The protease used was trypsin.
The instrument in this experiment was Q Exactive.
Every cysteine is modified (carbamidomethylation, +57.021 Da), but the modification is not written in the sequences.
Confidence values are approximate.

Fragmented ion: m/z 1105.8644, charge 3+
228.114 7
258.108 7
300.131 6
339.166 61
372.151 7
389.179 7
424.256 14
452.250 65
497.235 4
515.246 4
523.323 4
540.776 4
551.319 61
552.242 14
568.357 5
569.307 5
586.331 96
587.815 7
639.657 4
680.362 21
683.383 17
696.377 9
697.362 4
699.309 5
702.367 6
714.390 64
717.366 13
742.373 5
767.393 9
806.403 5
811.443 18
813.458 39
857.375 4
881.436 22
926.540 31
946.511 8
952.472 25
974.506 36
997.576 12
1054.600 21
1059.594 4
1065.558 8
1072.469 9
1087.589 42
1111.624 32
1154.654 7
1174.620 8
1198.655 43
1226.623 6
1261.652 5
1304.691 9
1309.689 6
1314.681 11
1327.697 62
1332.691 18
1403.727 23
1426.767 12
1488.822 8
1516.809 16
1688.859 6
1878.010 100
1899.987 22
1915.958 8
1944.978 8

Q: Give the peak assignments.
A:
y3-NH3	258.108
GGGQ internal	300.131
y5-NH3	372.151
y5	389.179
y6	552.242
b5	568.357
b10²⁺	587.815
b6	683.383
y7	699.309
b13²⁺	702.367
b7	811.443
y9	857.375
a8	946.511
b8	974.506
a9	1059.594
y11	1072.469
b9	1087.589
b10	1174.620
b11	1261.652
a12	1304.691
b12-H2O	1314.681
b12	1332.691
b13	1403.727
a14	1488.822
b14	1516.809
b16	1688.859
b19	1944.978

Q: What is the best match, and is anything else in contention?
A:
- RVQLADQYLSSAALGDANADAISQGTFYGGGQA [firm]